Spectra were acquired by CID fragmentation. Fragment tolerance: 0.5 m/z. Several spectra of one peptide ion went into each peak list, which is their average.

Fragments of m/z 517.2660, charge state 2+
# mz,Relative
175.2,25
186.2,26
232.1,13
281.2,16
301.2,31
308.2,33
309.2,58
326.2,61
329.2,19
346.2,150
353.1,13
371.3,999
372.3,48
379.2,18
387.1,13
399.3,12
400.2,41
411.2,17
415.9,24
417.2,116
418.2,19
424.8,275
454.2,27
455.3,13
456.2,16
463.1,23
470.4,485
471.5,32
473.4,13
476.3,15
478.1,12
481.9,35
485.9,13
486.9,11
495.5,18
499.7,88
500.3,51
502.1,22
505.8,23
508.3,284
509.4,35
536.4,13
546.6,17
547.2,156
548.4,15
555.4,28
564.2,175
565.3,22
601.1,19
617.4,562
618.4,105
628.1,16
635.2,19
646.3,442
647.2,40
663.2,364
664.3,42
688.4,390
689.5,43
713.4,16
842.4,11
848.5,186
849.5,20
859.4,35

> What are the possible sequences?
ANC(cam)AFVPVR (near certain)

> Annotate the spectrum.
175.2 y(1) | 371.3 y(3) | 470.4 y(4) | 617.4 y(5) | 309.2 y(5)++ | 688.4 y(6) | 848.5 y(7) | 424.8 y(7)++ | 481.9 y(8)++ | 186.2 b(2) | 346.2 b(3) | 417.2 b(4) | 564.2 b(5) | 663.2 b(6) | 859.4 b(8) | 400.2 b(4)-NH3 | 547.2 b(5)-NH3 | 646.3 b(6)-NH3 | 508.3 precursor-H2O++ | 372.3 y(3) isotope | 418.2 b(4) isotope | 471.5 y(4) isotope | 565.3 b(5) isotope | 618.4 y(5) isotope | 647.2 b(6)-NH3 isotope | 664.3 b(6) isotope | 689.5 y(6) isotope | 849.5 y(7) isotope

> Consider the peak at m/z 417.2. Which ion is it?
The peak at m/z 417.2 belongs to b(4), i.e. the first 4 residues (ANCA), charge 1+.

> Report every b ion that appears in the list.
b2, b3, b4, b5, b6 and b8.

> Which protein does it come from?
Adenine phosphoribosyltransferase (apt1, O42842), residues 78 to 86.